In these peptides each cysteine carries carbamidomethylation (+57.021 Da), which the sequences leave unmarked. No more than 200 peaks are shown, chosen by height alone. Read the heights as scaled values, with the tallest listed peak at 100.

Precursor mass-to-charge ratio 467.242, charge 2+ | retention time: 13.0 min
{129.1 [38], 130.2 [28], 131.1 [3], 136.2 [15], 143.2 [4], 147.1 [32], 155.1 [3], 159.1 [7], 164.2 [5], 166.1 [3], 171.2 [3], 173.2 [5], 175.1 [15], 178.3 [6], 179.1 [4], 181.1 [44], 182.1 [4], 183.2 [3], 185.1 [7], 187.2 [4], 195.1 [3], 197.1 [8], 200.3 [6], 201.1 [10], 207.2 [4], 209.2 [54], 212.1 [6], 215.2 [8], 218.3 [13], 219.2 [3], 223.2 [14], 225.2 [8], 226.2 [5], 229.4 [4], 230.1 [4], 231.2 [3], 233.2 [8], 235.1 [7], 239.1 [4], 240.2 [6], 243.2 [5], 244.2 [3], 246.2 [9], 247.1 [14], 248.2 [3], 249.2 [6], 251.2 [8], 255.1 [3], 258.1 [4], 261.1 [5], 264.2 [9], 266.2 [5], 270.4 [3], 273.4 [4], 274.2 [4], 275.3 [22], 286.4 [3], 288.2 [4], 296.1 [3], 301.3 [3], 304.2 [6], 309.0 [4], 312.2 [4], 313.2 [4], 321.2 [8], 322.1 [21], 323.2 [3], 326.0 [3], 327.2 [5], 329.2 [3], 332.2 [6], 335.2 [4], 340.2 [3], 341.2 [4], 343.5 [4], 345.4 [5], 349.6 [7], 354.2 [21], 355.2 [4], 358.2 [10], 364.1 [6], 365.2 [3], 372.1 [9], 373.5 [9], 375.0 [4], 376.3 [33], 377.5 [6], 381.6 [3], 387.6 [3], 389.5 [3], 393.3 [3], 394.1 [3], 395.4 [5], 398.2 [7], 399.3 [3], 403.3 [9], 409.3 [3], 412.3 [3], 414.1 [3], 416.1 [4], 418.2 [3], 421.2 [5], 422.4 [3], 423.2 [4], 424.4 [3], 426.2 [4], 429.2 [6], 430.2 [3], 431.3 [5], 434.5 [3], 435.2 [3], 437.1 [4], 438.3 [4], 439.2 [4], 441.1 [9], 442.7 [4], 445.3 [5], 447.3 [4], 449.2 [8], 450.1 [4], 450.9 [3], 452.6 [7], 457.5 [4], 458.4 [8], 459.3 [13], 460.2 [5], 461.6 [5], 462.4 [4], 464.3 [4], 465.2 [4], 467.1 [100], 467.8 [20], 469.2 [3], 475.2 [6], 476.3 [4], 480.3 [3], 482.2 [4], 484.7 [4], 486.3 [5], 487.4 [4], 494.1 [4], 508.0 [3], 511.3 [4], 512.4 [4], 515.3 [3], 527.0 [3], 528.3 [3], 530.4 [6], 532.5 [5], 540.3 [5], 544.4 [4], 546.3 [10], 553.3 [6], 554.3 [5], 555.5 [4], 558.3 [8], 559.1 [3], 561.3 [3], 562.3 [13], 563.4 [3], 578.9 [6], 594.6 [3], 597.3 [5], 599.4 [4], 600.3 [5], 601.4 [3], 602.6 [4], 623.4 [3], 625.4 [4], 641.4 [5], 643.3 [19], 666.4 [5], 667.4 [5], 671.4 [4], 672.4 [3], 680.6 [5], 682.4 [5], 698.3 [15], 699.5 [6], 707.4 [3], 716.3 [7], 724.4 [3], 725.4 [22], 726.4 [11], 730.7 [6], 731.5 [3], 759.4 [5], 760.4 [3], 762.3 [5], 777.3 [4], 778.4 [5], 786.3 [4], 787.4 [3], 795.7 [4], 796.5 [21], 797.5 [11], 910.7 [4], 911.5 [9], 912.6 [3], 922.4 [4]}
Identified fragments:
y1-18: 129.1
imm Y: 136.2
y1: 147.1
a2: 181.1
y2-17: 201.1
b2: 209.2
y2: 218.3
y3: 275.3
b3-18: 354.2
b3-18 isotope: 355.2
b3: 372.1
y4: 376.3
y4 isotope: 377.5
b4: 459.3
b4 isotope: 460.2
b5-18: 540.3
y6-18: 544.4
b5: 558.3
b5 isotope: 559.1
y6: 562.3
y6 isotope: 563.4
b6-18: 641.4
y7-18: 707.4
b7: 716.3
y7: 725.4
y7 isotope: 726.4
y8-18: 778.4
y8: 796.5
y8 isotope: 797.5
Sequence: HAYSVTGAK
How sure: 99%
Close rivals: none
PTMs: none
Intensity explained: 31%
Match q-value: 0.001
Precursor neutral mass: 932.469 Da
Order not fixed by the main ion series: none

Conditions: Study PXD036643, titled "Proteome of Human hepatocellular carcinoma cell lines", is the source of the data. The origin of the sample is Homo sapiens. Sample details: run type: fraction series; strain: HCCLM3; material: cultured cells; health: hepatocellular carcinoma; medium: DMEM with 10% fetal bovine serum; extract: whole-cell lysate tryptic peptides, high-pH reversed-phase fractionated; fraction: 2. Proteins were subjected to digestion with trypsin. Note that the data were acquired on Q Exactive HF with HCD fragmentation. Low-resolution MS/MS; allow 0.5 m/z on fragment masses.